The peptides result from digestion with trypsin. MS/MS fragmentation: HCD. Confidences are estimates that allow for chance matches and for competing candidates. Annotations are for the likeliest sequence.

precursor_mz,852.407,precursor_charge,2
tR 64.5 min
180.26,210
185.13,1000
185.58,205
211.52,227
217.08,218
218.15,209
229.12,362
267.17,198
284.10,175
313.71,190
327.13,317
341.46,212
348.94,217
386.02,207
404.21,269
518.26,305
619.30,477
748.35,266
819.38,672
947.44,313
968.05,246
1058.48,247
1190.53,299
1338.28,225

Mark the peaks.
b2 (185.13); int(DT) (217.08); y2 (218.15); int(LD) (229.12); y4 (404.21); y5 (518.26); y6 (619.30); y7 (748.35); y8 (819.38); y9 (947.44); y10-NH3 (1058.48); y11 (1190.53)

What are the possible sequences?
ALLDTDQQAETNGEAK, high

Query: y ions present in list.
y2, y4, y5, y6, y7, y8, y9 and y11.

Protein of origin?
Polyribonucleotide nucleotidyltransferase (pnp, Q8KBY3), residues 714 to 729.